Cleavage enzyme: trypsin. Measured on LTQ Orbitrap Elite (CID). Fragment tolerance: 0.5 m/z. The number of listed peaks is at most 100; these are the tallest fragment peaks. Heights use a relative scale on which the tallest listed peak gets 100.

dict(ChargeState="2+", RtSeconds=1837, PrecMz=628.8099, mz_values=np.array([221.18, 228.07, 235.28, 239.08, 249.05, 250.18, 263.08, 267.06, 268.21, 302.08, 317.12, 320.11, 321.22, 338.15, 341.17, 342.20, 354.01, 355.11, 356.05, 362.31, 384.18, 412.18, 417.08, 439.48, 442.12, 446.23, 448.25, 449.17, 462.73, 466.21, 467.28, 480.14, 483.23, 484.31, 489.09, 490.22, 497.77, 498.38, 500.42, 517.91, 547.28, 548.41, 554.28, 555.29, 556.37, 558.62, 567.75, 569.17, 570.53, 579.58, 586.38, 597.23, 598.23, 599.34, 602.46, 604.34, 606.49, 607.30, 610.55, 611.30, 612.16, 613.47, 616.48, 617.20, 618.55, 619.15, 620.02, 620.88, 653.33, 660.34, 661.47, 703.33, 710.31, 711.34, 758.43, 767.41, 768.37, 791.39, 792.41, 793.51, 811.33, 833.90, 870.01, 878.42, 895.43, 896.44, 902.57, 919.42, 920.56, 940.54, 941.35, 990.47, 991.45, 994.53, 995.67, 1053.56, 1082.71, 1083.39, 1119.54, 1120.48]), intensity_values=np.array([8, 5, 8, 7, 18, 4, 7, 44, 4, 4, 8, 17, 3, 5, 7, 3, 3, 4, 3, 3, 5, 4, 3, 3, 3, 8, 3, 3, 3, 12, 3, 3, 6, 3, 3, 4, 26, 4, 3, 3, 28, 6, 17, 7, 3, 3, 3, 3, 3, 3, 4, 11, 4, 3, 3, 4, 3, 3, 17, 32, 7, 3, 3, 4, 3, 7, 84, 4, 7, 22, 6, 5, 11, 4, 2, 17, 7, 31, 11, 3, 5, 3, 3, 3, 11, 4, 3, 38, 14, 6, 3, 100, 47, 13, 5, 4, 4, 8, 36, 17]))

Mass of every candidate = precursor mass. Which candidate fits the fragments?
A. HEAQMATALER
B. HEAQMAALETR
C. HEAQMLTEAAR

C (HEAQMLTEAAR). Matched fragment ions of the b and y series: 11 for A, 11 for B and 17 for C.

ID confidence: 0.99
Ion assignments: 317.12 is y3, 446.23 is y4, 547.28 is y5, 660.34 is y6, 791.39 is y7, 919.42 is y8, 990.47 is y9, 1119.54 is y10, 267.06 is b2, 338.15 is b3, 466.21 is b4, 597.23 is b5, 710.31 is b6, 811.33 is b7, 940.54 is b8, 249.05 is b2-H2O, 320.11 is b3-H2O, 448.25 is b4-H2O, 239.08 is a2, 620.02 is parent-H2O^2+, 467.28 is b4 isotope, 548.41 is y5 isotope, 598.23 is b5 isotope, 661.47 is y6 isotope, 711.34 is b6 isotope, 792.41 is y7 isotope, 920.56 is y8 isotope, 941.35 is b8 isotope, 991.45 is y9 isotope, 1120.48 is y10 isotope